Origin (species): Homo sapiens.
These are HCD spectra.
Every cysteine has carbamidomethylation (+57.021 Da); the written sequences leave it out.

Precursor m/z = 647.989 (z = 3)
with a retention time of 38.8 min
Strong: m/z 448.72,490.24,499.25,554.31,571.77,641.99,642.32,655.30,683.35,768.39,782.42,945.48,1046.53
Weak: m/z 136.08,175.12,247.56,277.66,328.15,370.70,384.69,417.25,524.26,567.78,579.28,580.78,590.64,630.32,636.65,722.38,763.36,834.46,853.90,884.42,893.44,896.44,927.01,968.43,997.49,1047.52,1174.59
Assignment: RHTEMIQTYVEHIER, probability 0.99
Mods: none | Chemical formula: C83H132N26O26S | Theoretical neutral mass: 1940.9527 Da | Bond coverage: 11 of 14 | Precursor neutral mass: 1940.945 Da | Stretches of unproven order: H2-E4, I13-E14
Fragment matches:
| m/z | ion |
|---|---|
| 136.08 | Imm-Y |
| 175.12 | y1+ |
| 277.66 | y4++ |
| 328.15 | b5++ |
| 384.69 | b6++ |
| 417.25 | y3+ |
| 448.72 | b7++ |
| 490.24 | b8-H2O++ |
| 499.25 | b8++ |
| 524.26 | b4+ |
| 554.31 | y4+ |
| 571.77 | b9-H2O++ |
| 579.28 | y9-NH3++ |
| 580.78 | b9++ |
| 630.32 | b10++ |
| 641.99 | p-H2O+++ |
| 642.32 | p-NH3+++ |
| 655.30 | b5+ |
| 683.35 | y5+ |
| 763.36 | b12++ |
| 768.39 | b6+ |
| 782.42 | y6+ |
| 884.42 | b14++ |
| 893.44 | y14++ |
| 896.44 | b7+ |
| 945.48 | y7+ |
| 997.49 | b8+ |
| 1046.53 | y8+ |
| 1174.59 | y9+ |